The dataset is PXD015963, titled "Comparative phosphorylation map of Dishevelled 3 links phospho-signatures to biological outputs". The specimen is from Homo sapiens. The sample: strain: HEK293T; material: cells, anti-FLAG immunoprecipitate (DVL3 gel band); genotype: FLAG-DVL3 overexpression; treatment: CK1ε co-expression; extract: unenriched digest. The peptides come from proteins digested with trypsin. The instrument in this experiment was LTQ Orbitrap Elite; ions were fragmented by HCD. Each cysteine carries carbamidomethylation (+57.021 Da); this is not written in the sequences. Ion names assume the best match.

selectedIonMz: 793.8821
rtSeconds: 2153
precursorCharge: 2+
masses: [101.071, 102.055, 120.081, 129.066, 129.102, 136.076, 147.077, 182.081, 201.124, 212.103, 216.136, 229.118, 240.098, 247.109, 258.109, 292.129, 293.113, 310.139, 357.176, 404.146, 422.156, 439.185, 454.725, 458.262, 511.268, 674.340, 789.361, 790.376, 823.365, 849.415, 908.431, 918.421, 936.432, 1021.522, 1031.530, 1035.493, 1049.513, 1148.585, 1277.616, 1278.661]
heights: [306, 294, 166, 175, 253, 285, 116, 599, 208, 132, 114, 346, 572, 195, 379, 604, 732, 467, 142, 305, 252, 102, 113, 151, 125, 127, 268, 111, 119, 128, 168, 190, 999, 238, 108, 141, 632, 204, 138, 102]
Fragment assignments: 182.081 (y1 +Y), 310.139 (y2 +Q), 439.185 (y3 +E), 201.124 (b2 +IS), 458.262 (b4 +KE), 674.340 (b6 +SE), 789.361 (b7 +D), 936.432 (b8 +F), 1049.513 (b9 +I), 1148.585 (b10 +V), 1277.616 (b11 +E), 292.129 (y2-H2O), 293.113 (y2-NH3), 422.156 (y3-NH3), 918.421 (b8-H2O), 908.431 (a8), 1021.522 (a9), 216.136 (internal-SK), 229.118 (internal-VE), 240.098 (internal-EQ-H2O), 258.109 (internal-EQ), 357.176 (internal-VEQ), 101.071 (immonium Q), 102.055 (immonium E), 120.081 (immonium F), 136.076 (immonium Y)
Sequences that fit:
* ISKESEDFIVEQY | confident
Modifications: none; Theoretical neutral mass: 1585.7512 Da; Precursor mass error: -1.0 ppm; Bonds covered: 9 of 12; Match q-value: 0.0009; Protein match: DNA replication licensing factor MCM6 (MCM6, Q14566); Location: 586-598; Taxon: Homo sapiens; Precursor neutral mass: 1585.750 Da; Termini: one end was not made by the enzyme; Order taken from the database: I1-S2, K3-E4, S5-E6